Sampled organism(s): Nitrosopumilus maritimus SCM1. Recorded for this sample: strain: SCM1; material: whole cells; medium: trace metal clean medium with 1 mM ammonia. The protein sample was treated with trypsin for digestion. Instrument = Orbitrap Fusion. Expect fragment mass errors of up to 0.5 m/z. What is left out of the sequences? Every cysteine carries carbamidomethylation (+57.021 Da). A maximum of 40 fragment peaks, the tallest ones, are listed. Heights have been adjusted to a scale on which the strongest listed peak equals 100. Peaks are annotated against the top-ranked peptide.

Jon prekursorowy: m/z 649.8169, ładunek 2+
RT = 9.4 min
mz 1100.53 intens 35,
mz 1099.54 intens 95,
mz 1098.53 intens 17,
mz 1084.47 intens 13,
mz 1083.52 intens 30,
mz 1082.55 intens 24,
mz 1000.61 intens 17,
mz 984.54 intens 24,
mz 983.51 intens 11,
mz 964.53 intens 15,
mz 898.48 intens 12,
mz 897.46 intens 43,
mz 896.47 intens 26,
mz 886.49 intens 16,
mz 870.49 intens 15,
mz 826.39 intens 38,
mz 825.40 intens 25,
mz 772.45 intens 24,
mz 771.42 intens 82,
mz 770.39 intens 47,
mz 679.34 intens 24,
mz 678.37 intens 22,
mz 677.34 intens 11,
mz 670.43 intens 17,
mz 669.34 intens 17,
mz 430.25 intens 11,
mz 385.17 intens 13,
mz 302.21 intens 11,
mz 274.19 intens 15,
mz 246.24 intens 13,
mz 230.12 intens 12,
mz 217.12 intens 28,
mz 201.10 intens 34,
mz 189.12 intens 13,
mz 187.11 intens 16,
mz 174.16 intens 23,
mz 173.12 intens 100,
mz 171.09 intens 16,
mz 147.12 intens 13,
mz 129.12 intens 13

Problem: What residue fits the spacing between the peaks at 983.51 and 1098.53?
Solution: gap=115.02; residue=aspartate (D); residue mass=115.03

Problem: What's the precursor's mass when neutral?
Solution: Computed: 1297.619 Da. Method: (m/z − 1.00728) × 2.

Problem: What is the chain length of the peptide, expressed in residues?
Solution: Number of residues: 11.

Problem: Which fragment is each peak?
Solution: 669.34 -> y5+ | 770.39 -> y6+ +T | 983.51 -> y8+ +NV | 1098.53 -> y9+ +D | 201.10 -> b2+ +TV | 430.25 -> b4+ +DN | 173.12 -> a2+

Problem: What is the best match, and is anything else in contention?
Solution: TVDNVTTTYER
Probability: 99%

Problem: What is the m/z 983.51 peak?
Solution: m/z 983.51 is due to y8+, that is, the last 8 residues (NVTTTYER), charge 1+.